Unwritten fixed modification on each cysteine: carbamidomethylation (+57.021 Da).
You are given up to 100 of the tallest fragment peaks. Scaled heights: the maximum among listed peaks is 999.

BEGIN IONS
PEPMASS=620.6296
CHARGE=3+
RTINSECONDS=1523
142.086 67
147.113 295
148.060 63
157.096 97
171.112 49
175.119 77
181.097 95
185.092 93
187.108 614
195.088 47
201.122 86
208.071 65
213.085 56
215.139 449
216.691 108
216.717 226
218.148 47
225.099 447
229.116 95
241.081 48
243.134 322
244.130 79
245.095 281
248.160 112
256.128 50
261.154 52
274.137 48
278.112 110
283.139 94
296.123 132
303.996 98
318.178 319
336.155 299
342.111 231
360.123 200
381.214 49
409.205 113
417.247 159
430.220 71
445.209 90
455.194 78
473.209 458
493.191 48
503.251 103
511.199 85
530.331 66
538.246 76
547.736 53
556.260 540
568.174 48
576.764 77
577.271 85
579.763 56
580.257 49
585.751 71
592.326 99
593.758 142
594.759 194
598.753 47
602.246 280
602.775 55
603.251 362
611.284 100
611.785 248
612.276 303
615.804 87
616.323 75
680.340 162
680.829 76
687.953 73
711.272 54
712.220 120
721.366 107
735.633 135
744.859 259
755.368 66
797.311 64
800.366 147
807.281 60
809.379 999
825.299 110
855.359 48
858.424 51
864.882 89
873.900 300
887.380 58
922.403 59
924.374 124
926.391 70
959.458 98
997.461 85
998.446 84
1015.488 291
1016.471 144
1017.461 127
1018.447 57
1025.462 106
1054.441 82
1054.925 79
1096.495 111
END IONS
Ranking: {"LEEEEDRSQQLQAER": 0.99}
PTMs: none
Molecular formula: C74H122N24O32
Calculated monoisotopic mass: 1858.8657 Da
Explained intensity: 19%
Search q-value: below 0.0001
Neutral mass: 1858.867 Da
Residues whose order the peaks leave open: E5-E14
Explained peaks: 809.379 [y13(2+)] | 215.139 [a2] | 243.134 [b2] | 873.900 [y14(2+)] | 744.859 [y12(2+)] | 680.340 [y11(2+)] | 800.366 [y13-H2O(2+)] | 175.119 [y1]

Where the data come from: The specimen is from Bos taurus. Sample conditions: material: testes parenchyma. enzyme=trypsin. Acquisition: HCD on Q Exactive.